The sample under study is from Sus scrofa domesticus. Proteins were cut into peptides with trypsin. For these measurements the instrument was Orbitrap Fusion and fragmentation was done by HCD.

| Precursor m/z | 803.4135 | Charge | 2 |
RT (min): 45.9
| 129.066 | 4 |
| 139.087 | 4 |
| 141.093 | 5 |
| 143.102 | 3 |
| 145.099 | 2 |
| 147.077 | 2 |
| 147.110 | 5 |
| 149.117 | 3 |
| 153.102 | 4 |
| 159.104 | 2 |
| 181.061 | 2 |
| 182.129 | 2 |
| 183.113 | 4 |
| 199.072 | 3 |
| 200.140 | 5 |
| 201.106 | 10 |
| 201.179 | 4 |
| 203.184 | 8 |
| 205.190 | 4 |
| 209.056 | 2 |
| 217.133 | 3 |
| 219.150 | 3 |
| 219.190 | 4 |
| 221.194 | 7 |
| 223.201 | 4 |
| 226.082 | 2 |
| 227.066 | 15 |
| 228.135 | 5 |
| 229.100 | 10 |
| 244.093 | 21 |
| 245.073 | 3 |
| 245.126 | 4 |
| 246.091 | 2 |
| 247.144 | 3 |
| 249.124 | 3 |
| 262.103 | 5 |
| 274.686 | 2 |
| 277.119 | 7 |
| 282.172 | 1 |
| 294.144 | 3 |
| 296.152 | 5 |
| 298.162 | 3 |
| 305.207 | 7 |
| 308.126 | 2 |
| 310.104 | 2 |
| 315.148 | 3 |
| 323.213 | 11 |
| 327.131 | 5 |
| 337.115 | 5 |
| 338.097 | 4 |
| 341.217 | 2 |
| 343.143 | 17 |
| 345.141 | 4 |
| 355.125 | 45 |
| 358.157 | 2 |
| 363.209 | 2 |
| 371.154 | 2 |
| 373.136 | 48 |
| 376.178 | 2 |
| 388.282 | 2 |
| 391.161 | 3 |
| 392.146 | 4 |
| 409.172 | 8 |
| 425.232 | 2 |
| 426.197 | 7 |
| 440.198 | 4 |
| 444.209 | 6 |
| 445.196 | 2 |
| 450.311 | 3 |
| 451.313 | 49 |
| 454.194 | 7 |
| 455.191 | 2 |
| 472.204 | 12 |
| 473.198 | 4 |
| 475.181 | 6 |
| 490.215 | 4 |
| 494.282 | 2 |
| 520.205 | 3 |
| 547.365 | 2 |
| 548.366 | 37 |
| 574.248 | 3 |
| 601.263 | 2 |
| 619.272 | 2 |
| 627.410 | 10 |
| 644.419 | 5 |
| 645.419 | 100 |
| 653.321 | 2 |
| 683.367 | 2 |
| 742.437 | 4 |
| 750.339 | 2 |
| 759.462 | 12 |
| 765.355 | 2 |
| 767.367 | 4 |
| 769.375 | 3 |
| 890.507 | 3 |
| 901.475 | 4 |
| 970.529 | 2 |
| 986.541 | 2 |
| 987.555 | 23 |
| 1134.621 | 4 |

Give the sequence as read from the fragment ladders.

Precursor (2+) at m/z 803.4135: neutral mass 1604.812 Da.

y ladder from the C-terminus, baseline water + proton = 19.018:
y1 451.313: +432.295 = K(+304.21)
y2 548.366: +97.053 = P
y3 645.419: +97.053 = P
y4 759.462: +114.043 = N
y5 890.507: +131.045 = M
y6 987.555: +97.048 = P
y7 1134.621: +147.066 = F
Gap between the last y ion and the whole peptide (MH+): 471.20 = a gap, left open

Here is the b series, read from the N-terminus and starting from a proton (1.007):
b2 245.073: +244.066 = tentatively D + E, order unknown
b3 373.136: +128.063 = Q
b4 472.204: +99.068 = V
b5 619.272: +147.068 = F

Combined: {244.066}QVFPMNPPK[iTRAQ8plex]. These steps give only the mass of each gap.

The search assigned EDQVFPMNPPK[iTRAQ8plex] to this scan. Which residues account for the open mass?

244.066: ED, 244.070 by calculation
Whole peptide: calculated 1604.818 Da, measured 1604.812.

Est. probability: 99%
Peak annotations: 200.14: QV-CO internal, 201.11: PM-CO internal, 217.13: FP-CO internal, 219.15: VF-CO internal, 227.07: b2-H2O, 228.14: QV internal, 229.10: PM internal, 244.09: DQ internal, 245.07: b2, 245.13: FP internal, 246.09: MN internal, 247.14: VF internal, 343.14: PMN internal, 345.14: a3, 355.13: b3-H2O, 373.14: b3, 444.21: a4, 451.31: y1, 454.19: b4-H2O, 472.20: b4, 494.28: y6++, 548.37: y2, 601.26: b5-H2O, 619.27: b5, 627.41: y3-H2O, 645.42: y3, 742.44: y4-NH3, 759.46: y4, 890.51: y5, 970.53: y6-NH3, 987.56: y6, 1134.62: y7